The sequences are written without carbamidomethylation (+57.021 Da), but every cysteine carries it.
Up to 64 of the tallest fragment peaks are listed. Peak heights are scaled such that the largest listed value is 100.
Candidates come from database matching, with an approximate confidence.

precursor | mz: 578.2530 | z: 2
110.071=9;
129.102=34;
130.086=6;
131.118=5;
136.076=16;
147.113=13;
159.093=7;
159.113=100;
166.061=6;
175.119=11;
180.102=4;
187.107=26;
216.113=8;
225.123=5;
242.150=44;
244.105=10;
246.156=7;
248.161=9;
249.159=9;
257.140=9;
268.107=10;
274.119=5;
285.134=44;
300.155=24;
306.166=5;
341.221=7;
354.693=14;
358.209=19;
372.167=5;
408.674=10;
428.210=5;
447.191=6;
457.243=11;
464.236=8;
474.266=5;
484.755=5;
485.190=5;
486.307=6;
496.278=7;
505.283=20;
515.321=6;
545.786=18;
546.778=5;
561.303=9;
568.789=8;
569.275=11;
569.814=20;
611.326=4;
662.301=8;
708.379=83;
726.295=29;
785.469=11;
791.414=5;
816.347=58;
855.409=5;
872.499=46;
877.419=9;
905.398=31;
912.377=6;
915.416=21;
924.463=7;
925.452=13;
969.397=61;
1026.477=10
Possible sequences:
* SVGWM(ox)DSETK [99%]
Mods: oxidation on M5; Formula: C48H74N12O19S; Calculated monoisotopic mass: 1154.4914 Da; Explained intensity: 32%; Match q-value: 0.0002; Observed mass: 1154.491 Da; Residues the ladder does not order: S1-V2, M5-D6, S7-E8
Peak identities:
110.071=9 = unassigned;
129.102=34 = y1-H2O+;
130.086=6 = y1-NH3+;
131.118=5 = unassigned;
136.076=16 = unassigned;
147.113=13 = y1+;
159.093=7 = W immonium;
159.113=100 = a2+;
166.061=6 = unassigned;
175.119=11 = unassigned;
180.102=4 = unassigned;
187.107=26 = b2+;
216.113=8 = unassigned;
225.123=5 = unassigned;
242.150=44 = unassigned;
244.105=10 = unassigned;
246.156=7 = unassigned;
248.161=9 = y2+;
249.159=9 = unassigned;
257.140=9 = unassigned;
268.107=10 = unassigned;
274.119=5 = unassigned;
285.134=44 = unassigned;
300.155=24 = unassigned;
306.166=5 = unassigned;
341.221=7 = unassigned;
354.693=14 = unassigned;
358.209=19 = unassigned;
372.167=5 = unassigned;
408.674=10 = unassigned;
428.210=5 = unassigned;
447.191=6 = unassigned;
457.243=11 = unassigned;
464.236=8 = y4+;
474.266=5 = unassigned;
484.755=5 = unassigned;
485.190=5 = unassigned;
486.307=6 = unassigned;
496.278=7 = unassigned;
505.283=20 = unassigned;
515.321=6 = unassigned;
545.786=18 = unassigned;
546.778=5 = unassigned;
561.303=9 = unassigned;
568.789=8 = unassigned;
569.275=11 = unassigned;
569.814=20 = unassigned;
611.326=4 = unassigned;
662.301=8 = y6-CH4SO+;
708.379=83 = unassigned;
726.295=29 = y6+;
785.469=11 = unassigned;
791.414=5 = unassigned;
816.347=58 = unassigned;
855.409=5 = unassigned;
872.499=46 = unassigned;
877.419=9 = unassigned;
905.398=31 = y8-CH4SO+;
912.377=6 = y7+;
915.416=21 = unassigned;
924.463=7 = unassigned;
925.452=13 = unassigned;
969.397=61 = y8+;
1026.477=10 = unassigned
Likely co-fragmented peptide: FHSWLKPGGK, charge 2, m/z 578.82; its peaks: b2+ 285.134, y4+ 358.209, b3+ 372.167, y5+ 486.307, y7+ 785.469, y8+ 872.499

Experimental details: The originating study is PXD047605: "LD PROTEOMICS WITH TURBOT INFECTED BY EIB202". Species: Scophthalmus maximus. Recorded for this sample: material: liver lipid droplets; time: 48 hours post-injection; treatment: PBS injection (control). Digested with trypsin. MS2 spectra: HCD, acquired on Q Exactive HF.